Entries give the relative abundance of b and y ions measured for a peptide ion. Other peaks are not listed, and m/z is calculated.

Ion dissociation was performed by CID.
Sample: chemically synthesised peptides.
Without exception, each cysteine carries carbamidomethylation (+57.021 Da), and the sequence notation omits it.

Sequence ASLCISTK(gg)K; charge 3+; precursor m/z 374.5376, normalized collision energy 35
147.113 20 "y1"
159.076 110 "b2"
195.129 20 "y2++"
245.653 40 "y3++"
272.160 10 "b3"
289.169 70 "y4++"
345.711 80 "y5++"
389.251 140 "y2"
425.726 330 "y6++"
432.191 90 "b4"
482.268 999 "y7++"
488.250 20 "b8++"
490.298 100 "y3"
525.784 210 "y8++"
545.275 40 "b5"
577.330 100 "y4"
632.307 50 "b6"
690.414 50 "y5"

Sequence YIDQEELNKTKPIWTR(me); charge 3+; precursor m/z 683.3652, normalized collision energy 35
277.155 30 "b2"
343.703 30 "y5++"
392.182 30 "b3"
407.750 10 "y6++"
458.274 10 "y7++"
476.262 40 "y3"
520.240 10 "b4"
522.322 20 "y8++"
567.277 10 "b9++"
579.343 30 "y9++"
589.346 20 "y4"
617.801 20 "b10++"
635.885 50 "y10++"
649.283 30 "b5"
686.398 30 "y5"
700.406 30 "y11++"
764.928 50 "y12++"
778.325 10 "b6"
786.917 20 "b13++"
814.493 30 "y6"
828.957 120 "y13++"
886.471 999 "y14++"
891.409 20 "b7"
915.541 20 "y7"
930.481 10 "b15++"
943.013 30 "y15++"
1133.547 20 "b9"
1234.595 50 "b10"

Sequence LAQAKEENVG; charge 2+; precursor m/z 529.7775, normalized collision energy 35
175.108 30 "y2"
185.128 40 "b2"
289.151 20 "y3"
313.187 70 "b3"
373.688 10 "y7++"
384.224 70 "b4"
418.193 10 "y4"
437.717 280 "y8++"
442.727 150 "b8++"
473.235 60 "y9++"
492.261 999 "b9++"
512.319 270 "b5"
547.236 10 "y5"
641.362 20 "b6"
675.331 60 "y6"
746.368 100 "y7"
770.404 80 "b7"
874.427 60 "y8"
884.447 170 "b8"

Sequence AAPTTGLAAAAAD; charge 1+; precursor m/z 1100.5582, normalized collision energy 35
612.335 80 "b7"
659.336 10 "y8"
683.372 220 "b8"
754.409 320 "b9"
760.384 10 "y9"
825.446 739 "b10"
896.484 999 "b11"
958.484 380 "y11"
967.521 959 "b12"

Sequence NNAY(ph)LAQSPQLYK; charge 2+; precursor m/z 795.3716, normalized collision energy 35
229.093 30 "b2"
300.130 100 "b3"
310.176 120 "y2"
423.260 90 "y3"
524.295 20 "y9++"
543.160 260 "b4"
551.319 30 "y4"
645.810 30 "y10++"
648.372 559 "y5"
656.244 270 "b5"
681.329 360 "y11++"
727.281 260 "b6"
735.404 999 "y6"
738.350 70 "y12++"
855.340 430 "b7"
863.462 340 "y7"
934.499 420 "y8"
942.372 270 "b8"
1047.583 420 "y9"
1167.483 80 "b10"
1280.567 200 "b11"
1290.613 280 "y10"
1361.650 180 "y11"
1443.630 140 "b12"

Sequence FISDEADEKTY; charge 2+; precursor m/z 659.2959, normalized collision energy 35
261.160 190 "b2"
283.129 150 "y2"
348.192 50 "b3"
411.224 120 "y3"
463.219 60 "b4"
518.235 30 "b9++"
529.220 50 "y9++"
540.266 120 "y4"
568.759 470 "b10++"
585.762 20 "y10++"
592.261 80 "b5"
726.330 160 "y6"
778.325 120 "b7"
855.373 110 "y7"
907.368 150 "b8"
970.400 110 "y8"
1035.463 340 "b9"
1057.432 999 "y9"
1136.511 310 "b10"
1170.516 10 "y10"

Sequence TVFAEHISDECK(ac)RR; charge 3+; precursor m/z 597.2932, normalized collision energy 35
201.123 30 "b2"
331.220 10 "y2"
348.192 10 "b3"
395.703 70 "y5++"
496.733 30 "y7++"
553.275 30 "y8++"
565.262 20 "b10++"
621.804 70 "y9++"
686.325 80 "y10++"
721.844 150 "y11++"
790.399 20 "y5"
795.378 999 "y12++"
844.912 10 "y13++"
1000.473 20 "b9"

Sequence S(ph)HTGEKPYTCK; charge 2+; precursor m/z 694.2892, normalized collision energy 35
296.592 10 "b5++"
305.065 180 "b2"
307.143 160 "y2"
360.639 20 "b6++"
398.705 20 "y6++"
406.112 110 "b3"
408.191 110 "y3"
463.134 70 "b4"
490.697 30 "b8++"
541.221 30 "b9++"
542.261 110 "y9++"
571.254 160 "y4"
592.176 470 "b5"
610.790 939 "y10++"
621.236 150 "b10++"
668.307 999 "y5"
720.271 150 "b6"
796.402 390 "y6"
925.445 90 "y7"
980.387 50 "b8"
982.466 350 "y8"
1081.435 60 "b9"
1083.514 290 "y9"
1241.466 70 "b10"

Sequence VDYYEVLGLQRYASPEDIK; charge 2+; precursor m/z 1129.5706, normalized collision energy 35
375.224 30 "y3"
378.166 10 "b3"
504.266 10 "y4"
601.319 240 "y5"
668.848 20 "b11++"
670.272 90 "b5"
688.351 170 "y6"
745.404 20 "y13++"
759.388 60 "y7"
769.340 60 "b6"
794.938 90 "y14++"
859.460 20 "y15++"
882.424 40 "b7"
922.452 70 "y8"
939.446 40 "b8"
940.991 40 "y16++"
999.976 40 "b17++"
1022.523 999 "y17++"
1052.530 40 "b9"
1056.518 30 "b18++"
1078.553 110 "y9"
1080.036 50 "y18++"
1180.589 20 "b10"
1206.611 120 "y10"
1319.695 70 "y11"
1336.690 130 "b11"
1376.717 320 "y12"
1489.801 160 "y13"
1499.753 110 "b12"
1570.790 420 "b13"
1588.869 70 "y14"
1657.822 529 "b14"
1717.912 30 "y15"
1883.917 100 "b16"
1998.944 729 "b17"

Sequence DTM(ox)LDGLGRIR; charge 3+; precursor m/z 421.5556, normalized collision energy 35
144.605 50 "y2++"
175.119 30 "y1"
217.082 110 "b2"
251.166 30 "y4++"
288.203 10 "y2"
307.708 10 "y5++"
336.219 400 "y6++"
364.117 100 "b3"
393.733 340 "y7++"
450.275 989 "y8++"
477.201 20 "b4"
501.326 10 "y4"
523.792 999 "y9++"
574.316 50 "y10++"
592.228 30 "b5"

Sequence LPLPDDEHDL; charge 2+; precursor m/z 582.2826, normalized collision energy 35
211.144 210 "b2"
247.129 40 "y2"
324.228 180 "b3"
384.188 40 "y3"
421.281 130 "b4"
459.222 130 "b8++"
477.214 230 "y8++"
513.230 100 "y4"
516.735 549 "b9++"
525.741 719 "y9++"
536.308 40 "b5"
628.257 30 "y5"
651.335 150 "b6"
743.284 40 "y6"
780.377 40 "b7"
840.337 999 "y7"
917.436 70 "b8"
953.421 180 "y8"
1032.463 20 "b9"
1050.474 40 "y9"

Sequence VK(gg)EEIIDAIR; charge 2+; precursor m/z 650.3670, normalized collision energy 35
288.203 30 "y2"
342.214 190 "b2"
359.240 160 "y3"
471.256 140 "b3"
474.267 240 "y4"
563.311 20 "b9++"
587.351 300 "y5"
600.299 60 "b4"
600.833 380 "y9++"
700.435 190 "y6"
713.383 160 "b5"
826.467 130 "b6"
829.478 280 "y7"
941.494 140 "b7"
958.520 999 "y8"
1012.531 40 "b8"
1125.615 70 "b9"
1200.658 10 "y9"